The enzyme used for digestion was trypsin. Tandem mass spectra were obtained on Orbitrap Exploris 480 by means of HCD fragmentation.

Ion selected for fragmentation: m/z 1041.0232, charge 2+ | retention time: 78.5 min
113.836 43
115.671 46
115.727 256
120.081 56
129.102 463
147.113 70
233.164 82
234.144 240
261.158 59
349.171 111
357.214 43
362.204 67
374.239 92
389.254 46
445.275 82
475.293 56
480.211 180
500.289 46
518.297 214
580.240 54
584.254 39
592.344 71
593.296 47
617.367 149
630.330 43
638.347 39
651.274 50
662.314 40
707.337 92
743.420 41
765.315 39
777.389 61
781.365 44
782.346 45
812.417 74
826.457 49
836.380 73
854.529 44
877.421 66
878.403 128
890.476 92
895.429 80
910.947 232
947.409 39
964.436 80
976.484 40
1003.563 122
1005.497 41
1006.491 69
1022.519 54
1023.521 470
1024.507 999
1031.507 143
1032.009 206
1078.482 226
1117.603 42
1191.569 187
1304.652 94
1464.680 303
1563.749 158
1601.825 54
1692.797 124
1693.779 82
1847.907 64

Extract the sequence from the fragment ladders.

The precursor appears at m/z 1041.0232 with charge 2+; its neutral mass is 2080.032 Da.

y series, reading in from the C-terminus, initial value water plus a proton (19.018):
y1 147.113: +128.095 = K
y2 234.144: +87.031 = S
y3 349.171: +115.027 = D
y4 480.211: +131.040 = M
y5 593.296: +113.085 = L/I
y6 707.337: +114.041 = N
y7 836.380: +129.043 = E
y8 964.436: +128.056 = Q
y9 1078.482: +114.046 = N
y10 1191.569: +113.087 = L/I
y11 1304.652: +113.083 = L/I
y12 1464.680: +160.028 = C(+57.02)
y13 1563.749: +99.069 = V
y14 1692.797: +129.048 = E
Last y ion to MH+: 388.24 = a gap (residues unknown)

For the b series, read from the N-terminus and start from a proton (1.007):
b2 261.158: +260.151 = maybe F + L/I; order not shown
b3 389.254: +128.096 = K
b4 518.297: +129.043 = E
b5 617.367: +99.070 = V
b6 777.389: +160.022 = C(+57.02)
b7 890.476: +113.087 = L/I
b8 1003.563: +113.087 = L/I
b9 1117.603: +114.040 = N
b? 1601.825: +484.222 = a gap (residues unknown)
b? 1847.907: +246.082 = maybe D + M; order not shown
Beyond the last b ion, up to the whole peptide (MH+, less water): 215.12 = maybe K + S; order not shown

Result: {260.151}KEVC(+57.02)LLNQENLMDSK, incomplete where a mass is shown. Any L could be I.

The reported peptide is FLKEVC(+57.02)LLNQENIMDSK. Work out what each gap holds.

FL weighs 260.152, for the gap of 260.151.
The peptide's calculated mass is 2080.033 Da.

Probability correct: 0.99
Peak labels: {"y1": 147.113, "y2": 234.144, "y3": 349.171, "y4": 480.211, "y5": 593.296, "y6": 707.337, "y7": 836.380, "y8": 964.436, "y9": 1078.482, "y10": 1191.569, "y11": 1304.652, "y12": 1464.680, "y13": 1563.749, "y14": 1692.797, "y15²⁺": 910.947, "b2": 261.158, "b3": 389.254, "b4": 518.297, "b5": 617.367, "b6": 777.389, "b7": 890.476, "b8": 1003.563, "b9": 1117.603, "b13": 1601.825, "b15": 1847.907, "y1-H2O": 129.102, "y8-NH3": 947.409, "b4-H2O": 500.289, "a2": 233.164, "prec-H2O²⁺": 1032.009, "KEV internal": 357.214, "imm. F": 120.081}